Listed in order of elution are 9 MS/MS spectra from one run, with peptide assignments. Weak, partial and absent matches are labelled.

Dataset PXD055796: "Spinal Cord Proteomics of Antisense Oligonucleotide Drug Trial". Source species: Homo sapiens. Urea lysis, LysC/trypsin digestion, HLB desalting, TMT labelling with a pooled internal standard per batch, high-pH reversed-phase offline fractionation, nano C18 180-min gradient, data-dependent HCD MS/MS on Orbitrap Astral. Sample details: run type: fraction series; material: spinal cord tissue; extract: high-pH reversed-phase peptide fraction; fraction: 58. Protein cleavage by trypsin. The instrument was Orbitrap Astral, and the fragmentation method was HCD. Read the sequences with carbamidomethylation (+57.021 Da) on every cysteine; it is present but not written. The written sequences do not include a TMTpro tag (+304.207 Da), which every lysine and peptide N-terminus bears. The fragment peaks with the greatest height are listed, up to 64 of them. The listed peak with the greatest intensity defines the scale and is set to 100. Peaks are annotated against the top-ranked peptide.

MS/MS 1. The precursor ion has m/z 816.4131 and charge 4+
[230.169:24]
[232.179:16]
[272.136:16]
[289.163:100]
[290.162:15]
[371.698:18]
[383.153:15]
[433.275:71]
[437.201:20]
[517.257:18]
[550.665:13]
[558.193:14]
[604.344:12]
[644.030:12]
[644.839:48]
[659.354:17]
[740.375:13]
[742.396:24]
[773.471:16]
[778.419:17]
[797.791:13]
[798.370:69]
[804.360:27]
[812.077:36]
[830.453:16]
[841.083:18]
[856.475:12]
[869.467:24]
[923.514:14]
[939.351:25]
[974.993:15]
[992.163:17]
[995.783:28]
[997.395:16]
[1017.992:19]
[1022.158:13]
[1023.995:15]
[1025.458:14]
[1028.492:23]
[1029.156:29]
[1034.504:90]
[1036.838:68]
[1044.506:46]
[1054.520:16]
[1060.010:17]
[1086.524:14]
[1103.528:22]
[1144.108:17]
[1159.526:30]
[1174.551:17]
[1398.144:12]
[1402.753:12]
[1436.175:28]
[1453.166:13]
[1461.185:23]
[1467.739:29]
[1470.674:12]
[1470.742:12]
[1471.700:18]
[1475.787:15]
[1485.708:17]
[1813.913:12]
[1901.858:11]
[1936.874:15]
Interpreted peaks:
289.163 → y(2)+
742.396 → y(6)+
371.698 → y(6)++
1044.506 → y(10)+
1159.526 → y(11)+
1054.520 → y(16)++
923.514 → b(8)++
740.375 → b(11)+++
812.077 → b(14)+++
841.083 → b(15)+++
992.163 → b(19)+++
272.136 → y(2)-NH3+
1103.528 → y(17)-NH3++
Candidate: GMKDDKEEEEDGTGSPQLN[Deamidated]NR
Certainty: 45%

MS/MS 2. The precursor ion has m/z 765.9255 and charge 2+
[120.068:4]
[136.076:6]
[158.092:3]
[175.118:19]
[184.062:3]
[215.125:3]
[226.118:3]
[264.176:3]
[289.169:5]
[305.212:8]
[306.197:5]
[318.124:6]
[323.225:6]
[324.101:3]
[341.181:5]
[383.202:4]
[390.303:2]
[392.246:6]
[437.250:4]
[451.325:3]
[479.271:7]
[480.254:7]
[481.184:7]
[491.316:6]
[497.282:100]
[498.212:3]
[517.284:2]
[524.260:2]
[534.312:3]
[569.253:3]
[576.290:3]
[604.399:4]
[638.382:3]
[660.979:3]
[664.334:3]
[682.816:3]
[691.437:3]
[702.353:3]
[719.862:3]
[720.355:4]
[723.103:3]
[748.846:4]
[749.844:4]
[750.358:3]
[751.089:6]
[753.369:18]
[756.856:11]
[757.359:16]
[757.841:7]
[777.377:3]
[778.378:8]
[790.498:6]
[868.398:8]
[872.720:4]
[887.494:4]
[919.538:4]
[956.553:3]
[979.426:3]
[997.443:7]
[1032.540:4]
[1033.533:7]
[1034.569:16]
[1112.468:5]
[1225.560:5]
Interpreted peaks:
175.118 → y(1)+
497.282 → y(4)+
392.246 → b(1)+
491.316 → b(2)+
604.399 → b(3)+
691.437 → b(4)+
790.498 → b(5)+
919.538 → b(6)+
1034.569 → b(7)+
158.092 → y(1)-NH3+
383.202 → y(3)-NH3+
479.271 → y(4)-H2O+
480.254 → y(4)-NH3+
226.118 → int. PQ
305.212 → tag ion
Candidate: SVISVEDPPQR
Certainty: 99%

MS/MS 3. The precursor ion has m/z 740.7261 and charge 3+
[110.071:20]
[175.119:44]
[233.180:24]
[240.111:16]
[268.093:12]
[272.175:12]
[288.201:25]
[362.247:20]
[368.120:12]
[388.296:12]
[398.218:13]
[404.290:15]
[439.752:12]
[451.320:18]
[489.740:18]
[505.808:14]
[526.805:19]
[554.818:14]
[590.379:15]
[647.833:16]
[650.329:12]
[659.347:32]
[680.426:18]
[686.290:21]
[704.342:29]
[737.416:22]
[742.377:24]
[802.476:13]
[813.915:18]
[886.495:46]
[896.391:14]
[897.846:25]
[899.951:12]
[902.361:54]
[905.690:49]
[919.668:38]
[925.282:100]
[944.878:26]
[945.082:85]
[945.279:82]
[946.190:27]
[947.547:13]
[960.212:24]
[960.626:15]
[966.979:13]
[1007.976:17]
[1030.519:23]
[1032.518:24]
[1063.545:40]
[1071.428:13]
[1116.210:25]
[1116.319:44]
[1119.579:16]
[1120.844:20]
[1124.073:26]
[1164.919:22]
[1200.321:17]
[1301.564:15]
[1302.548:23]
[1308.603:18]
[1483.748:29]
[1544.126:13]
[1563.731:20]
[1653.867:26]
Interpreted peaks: -
Candidate: not identified

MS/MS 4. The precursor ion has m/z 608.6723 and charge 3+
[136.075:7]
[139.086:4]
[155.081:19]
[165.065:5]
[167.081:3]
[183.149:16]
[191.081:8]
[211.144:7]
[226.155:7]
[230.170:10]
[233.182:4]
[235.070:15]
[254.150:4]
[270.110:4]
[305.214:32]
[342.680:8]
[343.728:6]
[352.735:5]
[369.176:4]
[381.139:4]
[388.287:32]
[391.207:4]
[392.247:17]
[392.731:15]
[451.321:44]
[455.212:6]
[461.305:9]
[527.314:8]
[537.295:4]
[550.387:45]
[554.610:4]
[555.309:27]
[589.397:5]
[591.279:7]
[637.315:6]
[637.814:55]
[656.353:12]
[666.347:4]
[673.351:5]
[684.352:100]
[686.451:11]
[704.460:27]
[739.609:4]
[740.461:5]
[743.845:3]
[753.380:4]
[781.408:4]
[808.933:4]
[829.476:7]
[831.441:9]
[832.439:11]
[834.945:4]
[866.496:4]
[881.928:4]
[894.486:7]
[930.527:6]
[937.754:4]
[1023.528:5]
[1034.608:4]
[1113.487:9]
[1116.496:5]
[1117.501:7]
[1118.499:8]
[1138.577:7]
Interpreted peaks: -
Candidate: unassigned

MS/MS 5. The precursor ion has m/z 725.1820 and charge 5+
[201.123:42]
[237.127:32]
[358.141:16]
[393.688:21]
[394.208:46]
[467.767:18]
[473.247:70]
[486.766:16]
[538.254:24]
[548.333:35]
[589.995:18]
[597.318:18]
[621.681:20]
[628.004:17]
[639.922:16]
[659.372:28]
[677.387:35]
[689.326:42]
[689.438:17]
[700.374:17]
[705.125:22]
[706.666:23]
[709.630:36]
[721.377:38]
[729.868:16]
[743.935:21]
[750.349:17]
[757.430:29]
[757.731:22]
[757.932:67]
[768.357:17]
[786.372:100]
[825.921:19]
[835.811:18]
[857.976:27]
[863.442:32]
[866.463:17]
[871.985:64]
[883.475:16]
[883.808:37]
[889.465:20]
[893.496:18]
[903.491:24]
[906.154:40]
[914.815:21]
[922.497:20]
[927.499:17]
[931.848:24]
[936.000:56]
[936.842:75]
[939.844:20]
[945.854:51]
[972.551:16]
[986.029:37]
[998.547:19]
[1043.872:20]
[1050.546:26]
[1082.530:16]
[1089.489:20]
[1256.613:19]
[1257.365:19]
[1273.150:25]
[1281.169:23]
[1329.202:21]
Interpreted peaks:
473.247 → y(5)+
237.127 → y(5)++
689.326 → y(7)+
786.372 → y(8)+
393.688 → y(8)++
1089.489 → y(11)+
825.921 → y(13)++
677.387 → b(4)+
757.430 → b(11)++
936.000 → b(14)++
768.357 → y(8)-H2O+
659.372 → b(4)-H2O+
927.499 → b(14)-NH3++
548.333 → a(3)+
721.377 → parent-NH3^5
358.141 → int. PME
757.932 → b(11)++ isotope
Candidate: EAATLEVERPLPMEVEKN[Deamidated]STPSEPGSGR via the M+2 peak
Certainty: 75%

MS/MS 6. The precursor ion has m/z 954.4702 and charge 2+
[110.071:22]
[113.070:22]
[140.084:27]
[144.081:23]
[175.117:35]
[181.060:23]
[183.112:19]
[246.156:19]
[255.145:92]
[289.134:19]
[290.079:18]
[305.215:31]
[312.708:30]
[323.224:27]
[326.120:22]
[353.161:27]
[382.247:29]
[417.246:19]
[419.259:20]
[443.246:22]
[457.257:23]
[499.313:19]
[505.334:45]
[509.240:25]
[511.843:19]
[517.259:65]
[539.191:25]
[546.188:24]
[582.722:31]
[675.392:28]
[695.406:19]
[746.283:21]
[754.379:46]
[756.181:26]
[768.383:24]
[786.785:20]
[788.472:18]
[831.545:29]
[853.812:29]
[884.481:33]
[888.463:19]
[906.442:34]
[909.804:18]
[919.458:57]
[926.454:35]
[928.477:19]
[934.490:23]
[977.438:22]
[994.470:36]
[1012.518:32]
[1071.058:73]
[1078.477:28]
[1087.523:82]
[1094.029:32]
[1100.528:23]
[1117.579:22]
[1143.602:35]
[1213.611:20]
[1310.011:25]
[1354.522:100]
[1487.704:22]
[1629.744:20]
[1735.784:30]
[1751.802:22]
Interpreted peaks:
175.117 → y(1)+
517.259 → y(4)+
1087.523 → y(9)+
419.259 → b(1)+
934.490 → b(5)+
255.145 → y(2)-NH3+
1143.602 → b(7)-H2O+
1487.704 → b(10)-H2O+
305.215 → tag ion
Candidate: NLCEININ[Deamidated]DNMPR
Certainty: 20%
Runners-up: NLCEIN[Deamidated]INDNMPR, probability 5%
The site of the modification is ambiguous.

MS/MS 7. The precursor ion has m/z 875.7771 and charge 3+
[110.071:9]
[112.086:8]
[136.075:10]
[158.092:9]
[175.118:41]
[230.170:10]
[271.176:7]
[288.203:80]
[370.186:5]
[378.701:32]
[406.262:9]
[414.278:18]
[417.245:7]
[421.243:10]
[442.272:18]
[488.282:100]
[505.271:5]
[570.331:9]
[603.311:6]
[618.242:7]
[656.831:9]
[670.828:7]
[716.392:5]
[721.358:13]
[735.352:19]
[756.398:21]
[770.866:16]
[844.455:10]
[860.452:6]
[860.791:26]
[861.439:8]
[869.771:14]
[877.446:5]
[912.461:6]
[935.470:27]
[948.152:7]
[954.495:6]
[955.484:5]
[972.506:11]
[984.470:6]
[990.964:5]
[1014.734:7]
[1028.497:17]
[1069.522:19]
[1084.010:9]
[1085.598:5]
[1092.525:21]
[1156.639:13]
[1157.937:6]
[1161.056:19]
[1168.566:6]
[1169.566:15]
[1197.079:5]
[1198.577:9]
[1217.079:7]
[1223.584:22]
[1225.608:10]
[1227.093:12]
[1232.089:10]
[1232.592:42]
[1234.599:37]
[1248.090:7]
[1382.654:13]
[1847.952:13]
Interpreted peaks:
175.118 → y(1)+
288.203 → y(2)+
417.245 → y(3)+
488.282 → y(4)+
603.311 → y(5)+
716.392 → y(6)+
844.455 → y(7)+
972.506 → y(8)+
1085.598 → y(9)+
1156.639 → y(10)+
935.470 → y(16)++
1028.497 → y(18)++
1092.525 → y(19)++
442.272 → b(1)+
570.331 → b(2)+
756.398 → b(4)+
378.701 → b(4)++
735.352 → b(10)++
770.866 → b(11)++
955.484 → b(14)++
1069.522 → b(16)++
1169.566 → b(18)++
158.092 → y(1)-NH3+
271.176 → y(2)-NH3+
954.495 → y(8)-H2O+
984.470 → y(17)-NH3++
1084.010 → y(19)-NH3++
370.186 → b(4)-NH3++
505.271 → b(7)-H2O++
1161.056 → b(18)-NH3++
414.278 → a(1)+
869.771 → parent-H2O+++
110.071 → imm(H)
112.086 → imm(R-NH3)
136.075 → imm(Y)
Candidate: HQADIASYQEAIQQLDAELR with a sodium ion in place of a proton (+21.982 Da) (unlocalised)
Certainty: 90%

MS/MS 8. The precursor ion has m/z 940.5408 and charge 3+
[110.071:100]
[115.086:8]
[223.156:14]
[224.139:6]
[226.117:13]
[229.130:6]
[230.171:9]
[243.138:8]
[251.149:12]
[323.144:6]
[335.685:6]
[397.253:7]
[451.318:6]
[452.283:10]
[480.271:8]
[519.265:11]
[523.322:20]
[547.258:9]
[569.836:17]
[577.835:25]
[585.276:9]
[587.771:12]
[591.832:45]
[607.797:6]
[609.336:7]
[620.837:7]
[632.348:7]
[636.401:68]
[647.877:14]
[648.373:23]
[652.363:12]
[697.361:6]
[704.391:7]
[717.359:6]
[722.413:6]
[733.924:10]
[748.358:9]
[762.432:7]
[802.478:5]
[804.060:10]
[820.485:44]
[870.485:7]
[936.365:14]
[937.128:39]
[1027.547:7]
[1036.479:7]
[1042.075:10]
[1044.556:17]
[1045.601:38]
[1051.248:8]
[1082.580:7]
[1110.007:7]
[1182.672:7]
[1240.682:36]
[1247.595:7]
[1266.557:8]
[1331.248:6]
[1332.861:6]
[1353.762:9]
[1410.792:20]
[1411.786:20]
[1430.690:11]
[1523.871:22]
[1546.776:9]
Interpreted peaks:
609.336 → y(5)+
722.413 → y(6)+
1044.556 → y(9)+
1240.682 → y(11)+
620.837 → y(11)++
1353.762 → y(12)+
1410.792 → y(13)+
1523.871 → y(14)+
762.432 → y(14)++
452.283 → b(1)+
523.322 → b(2)+
636.401 → b(3)+
820.485 → b(5)+
1045.601 → b(7)+
1182.672 → b(8)+
591.832 → b(8)++
648.373 → b(9)++
229.130 → y(2)-NH3+
1027.547 → y(9)-NH3+
802.478 → b(5)-H2O+
223.156 → int. HI-CO
226.117 → int. PQ
251.149 → int. HI
323.144 → int. GQH
519.265 → int. PVGQH
547.258 → int. PSPQH
632.348 → int. PVGQHI
110.071 → imm(H)
1411.786 → y(13)+ isotope
Candidate: FALPSPQHILGLPVGQHIYLSAR via the M+1 peak
Certainty: 99%

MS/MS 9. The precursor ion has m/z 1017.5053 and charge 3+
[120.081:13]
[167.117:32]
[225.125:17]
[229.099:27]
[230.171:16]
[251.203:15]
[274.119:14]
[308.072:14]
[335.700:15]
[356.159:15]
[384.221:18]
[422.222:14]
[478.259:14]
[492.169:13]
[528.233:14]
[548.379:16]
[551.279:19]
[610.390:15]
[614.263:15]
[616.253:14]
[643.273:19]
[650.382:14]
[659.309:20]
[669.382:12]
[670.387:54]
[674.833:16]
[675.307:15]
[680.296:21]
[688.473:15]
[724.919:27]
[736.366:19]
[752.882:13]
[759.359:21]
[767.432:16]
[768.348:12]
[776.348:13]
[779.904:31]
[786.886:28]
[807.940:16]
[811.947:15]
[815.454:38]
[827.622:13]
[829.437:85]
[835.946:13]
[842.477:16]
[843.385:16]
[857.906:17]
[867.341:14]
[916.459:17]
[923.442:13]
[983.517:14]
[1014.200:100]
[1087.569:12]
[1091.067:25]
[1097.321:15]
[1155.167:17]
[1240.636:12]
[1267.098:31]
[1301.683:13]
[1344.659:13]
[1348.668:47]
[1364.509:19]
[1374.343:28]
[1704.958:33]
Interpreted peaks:
916.459 → y(8)+
670.387 → b(3)+
335.700 → b(3)++
767.432 → b(4)+
384.221 → b(4)++
1348.668 → b(9)+
674.833 → b(9)++
779.904 → b(11)++
829.437 → b(12)++
Candidate: DHLPPPEEEPLVLM[Oxidation]CGPPPMIQYA
Certainty: 50%
Runners-up: DHLPPPEEEPLVLMCGPPPM[Oxidation]IQYA, probability 10%
The site of the modification is ambiguous.